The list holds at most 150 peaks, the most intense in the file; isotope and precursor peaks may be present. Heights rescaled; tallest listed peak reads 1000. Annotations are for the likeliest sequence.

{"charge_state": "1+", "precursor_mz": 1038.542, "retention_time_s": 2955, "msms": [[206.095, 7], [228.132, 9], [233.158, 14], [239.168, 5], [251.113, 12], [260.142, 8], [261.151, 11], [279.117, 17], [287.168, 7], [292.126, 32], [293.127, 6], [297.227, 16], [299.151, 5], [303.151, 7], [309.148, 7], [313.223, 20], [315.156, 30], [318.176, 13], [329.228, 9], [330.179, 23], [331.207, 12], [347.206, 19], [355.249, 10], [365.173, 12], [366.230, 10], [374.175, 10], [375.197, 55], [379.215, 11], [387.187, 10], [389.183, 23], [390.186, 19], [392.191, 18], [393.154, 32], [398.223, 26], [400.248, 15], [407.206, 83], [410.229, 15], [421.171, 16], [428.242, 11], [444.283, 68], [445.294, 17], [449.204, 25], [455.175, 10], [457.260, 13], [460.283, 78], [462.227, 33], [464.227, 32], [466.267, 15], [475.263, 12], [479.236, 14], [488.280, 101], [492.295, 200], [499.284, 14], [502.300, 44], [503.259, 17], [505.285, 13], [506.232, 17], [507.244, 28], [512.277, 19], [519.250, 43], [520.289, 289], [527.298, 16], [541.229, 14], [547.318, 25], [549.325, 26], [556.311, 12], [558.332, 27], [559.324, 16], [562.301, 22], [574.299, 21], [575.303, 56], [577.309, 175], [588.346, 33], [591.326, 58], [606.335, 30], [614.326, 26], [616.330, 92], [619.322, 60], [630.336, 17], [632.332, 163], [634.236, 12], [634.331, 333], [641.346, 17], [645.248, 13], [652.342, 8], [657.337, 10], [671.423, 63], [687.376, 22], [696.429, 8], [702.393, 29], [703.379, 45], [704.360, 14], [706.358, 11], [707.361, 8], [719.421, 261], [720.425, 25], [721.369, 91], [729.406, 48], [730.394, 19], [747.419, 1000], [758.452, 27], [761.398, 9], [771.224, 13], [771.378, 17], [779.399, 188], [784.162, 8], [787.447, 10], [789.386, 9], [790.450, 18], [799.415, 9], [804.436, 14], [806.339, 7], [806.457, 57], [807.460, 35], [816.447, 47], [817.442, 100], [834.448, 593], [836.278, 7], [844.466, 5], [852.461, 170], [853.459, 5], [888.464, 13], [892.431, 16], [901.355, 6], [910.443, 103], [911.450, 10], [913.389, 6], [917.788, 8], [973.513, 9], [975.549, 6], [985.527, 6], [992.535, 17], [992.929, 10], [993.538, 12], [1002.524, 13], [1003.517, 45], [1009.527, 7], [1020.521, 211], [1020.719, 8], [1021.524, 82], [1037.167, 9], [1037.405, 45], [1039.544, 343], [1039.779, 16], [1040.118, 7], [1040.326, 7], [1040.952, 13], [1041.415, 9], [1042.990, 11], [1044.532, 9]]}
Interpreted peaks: 292.126 (y2); 462.227 (y4); 519.250 (y5); 632.332 (y6); 779.399 (y7); 910.443 (y8); 260.142 (b2); 407.206 (b3); 520.289 (b4); 577.309 (b5); 634.331 (b6); 747.419 (b7); 834.448 (b8); 614.326 (y6-H2O); 892.431 (y8-H2O); 503.259 (b4-NH3); 729.406 (b7-H2O); 730.394 (b7-NH3); 379.215 (a3); 492.295 (a4); 606.335 (a6); 719.421 (a7); 806.457 (a8); 1020.521 (precursor-H2O); 228.132 (internal IGG); 279.117 (internal MF); 318.176 (internal FIG); 375.197 (internal FIGG); 392.191 (internal MFI); 293.127 (y2+i); 720.425 (a7+i); 807.460 (a8+i); 911.450 (y8+i); 1021.524 (precursor-H2O+i)
Possible peptides: {"KMFIGGLSW": "confident"}
PTMs: none
Bond coverage: 8 of 8
Precursor neutral mass: 1037.535 Da

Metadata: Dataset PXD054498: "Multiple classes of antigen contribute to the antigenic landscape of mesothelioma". The sample was prepared from Homo sapiens. The peptides under study were measured in the absence of a protease digestion step. What were the spectra measured on? Bruker Daltonics timsTOF series.